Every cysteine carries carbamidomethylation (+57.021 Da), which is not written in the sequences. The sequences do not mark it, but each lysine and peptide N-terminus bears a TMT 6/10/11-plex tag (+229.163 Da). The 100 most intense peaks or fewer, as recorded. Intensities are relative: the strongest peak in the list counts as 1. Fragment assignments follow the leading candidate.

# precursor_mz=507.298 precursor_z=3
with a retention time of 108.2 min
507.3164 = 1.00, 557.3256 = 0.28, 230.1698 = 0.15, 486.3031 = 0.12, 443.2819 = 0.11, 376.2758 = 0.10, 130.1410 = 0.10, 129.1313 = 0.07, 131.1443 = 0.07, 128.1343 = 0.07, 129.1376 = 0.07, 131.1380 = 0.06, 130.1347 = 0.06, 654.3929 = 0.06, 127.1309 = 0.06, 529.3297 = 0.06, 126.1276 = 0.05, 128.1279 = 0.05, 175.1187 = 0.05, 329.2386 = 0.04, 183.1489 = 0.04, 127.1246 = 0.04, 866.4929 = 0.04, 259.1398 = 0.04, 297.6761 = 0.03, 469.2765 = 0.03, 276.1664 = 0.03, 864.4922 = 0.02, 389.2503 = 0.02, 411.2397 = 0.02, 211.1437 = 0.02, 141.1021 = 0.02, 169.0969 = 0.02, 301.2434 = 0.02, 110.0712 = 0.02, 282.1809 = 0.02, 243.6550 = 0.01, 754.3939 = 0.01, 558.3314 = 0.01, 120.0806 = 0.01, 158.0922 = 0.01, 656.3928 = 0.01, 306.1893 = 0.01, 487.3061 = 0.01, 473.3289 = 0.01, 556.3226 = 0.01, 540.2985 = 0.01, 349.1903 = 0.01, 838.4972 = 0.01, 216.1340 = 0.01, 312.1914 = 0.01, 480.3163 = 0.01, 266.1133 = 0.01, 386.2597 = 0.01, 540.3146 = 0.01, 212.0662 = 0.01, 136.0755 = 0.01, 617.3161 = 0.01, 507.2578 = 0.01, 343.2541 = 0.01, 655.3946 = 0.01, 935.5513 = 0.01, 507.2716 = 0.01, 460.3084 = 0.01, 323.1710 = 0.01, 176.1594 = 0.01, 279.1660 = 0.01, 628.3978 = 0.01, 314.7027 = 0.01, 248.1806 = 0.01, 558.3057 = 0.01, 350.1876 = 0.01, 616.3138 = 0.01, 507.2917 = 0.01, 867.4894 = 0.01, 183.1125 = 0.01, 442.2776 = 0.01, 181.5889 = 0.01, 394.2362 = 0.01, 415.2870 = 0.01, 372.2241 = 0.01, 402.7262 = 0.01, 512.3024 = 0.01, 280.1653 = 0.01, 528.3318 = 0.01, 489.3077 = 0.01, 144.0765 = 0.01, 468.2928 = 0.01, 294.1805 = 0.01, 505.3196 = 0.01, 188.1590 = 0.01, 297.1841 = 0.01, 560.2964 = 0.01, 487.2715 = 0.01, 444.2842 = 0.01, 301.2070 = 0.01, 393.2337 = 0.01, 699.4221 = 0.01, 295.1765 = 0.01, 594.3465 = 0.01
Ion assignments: y1 at 175.1187, y2 at 276.1664, y3 at 389.2503, y4 at 486.3031, y4++ at 243.6550, y6 at 654.3929, y8 at 864.4922, b1 at 329.2386, b2 at 443.2819, b3 at 557.3256, b4 at 656.3928, b6 at 866.4929, y1-NH3 at 158.0922, y2-NH3 at 259.1398, y3-NH3 at 372.2241, y4-H2O at 468.2928, y4-NH3 at 469.2765, y5-NH3 at 540.3146, b3-NH3 at 540.2985, a1 at 301.2434, a2 at 415.2870, a3 at 529.3297, a4 at 628.3978, a6 at 838.4972, int PA-CO at 141.1021, int PA at 169.0969, int LP-CO at 183.1489, int LP at 211.1437, int LPA at 282.1809, int PIT-H2O at 294.1805, int PIT at 312.1914, whole tag at 230.1698, reporter at 126.1276, reporter at 127.1246, reporter at 127.1309, reporter at 128.1279, reporter at 128.1343, reporter at 129.1313, reporter at 129.1376, reporter at 130.1347, reporter at 130.1410, reporter at 131.1380, reporter at 131.1443, b2 13C at 444.2842, y4 13C at 487.3061, b3 13C at 558.3314, y6 13C at 655.3946, b6 13C at 867.4894
Possible identities:
1) VNNVD[Dehydrated]LPAPITR (high, 85%)
2) something unlisted (very low, 15%)
Chemical formula: C65[13C]4H115N18[15N]O19; Intensity explained: 57%; Backbone bonds with an ion: 9 of 11; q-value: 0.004; Measured neutral mass: 1518.872 Da; Stretches of unproven order: D5-L6, P7-A8

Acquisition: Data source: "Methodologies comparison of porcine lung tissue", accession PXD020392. Source organism: Sus scrofa domesticus. Experimental condition: material: lung tissue; tmt mix: control and hydrogen sulfide inhalation lung samples; fraction: fraction 4. Cleaved with trypsin. Tandem mass spectra were obtained on Orbitrap Fusion Lumos by means of HCD fragmentation.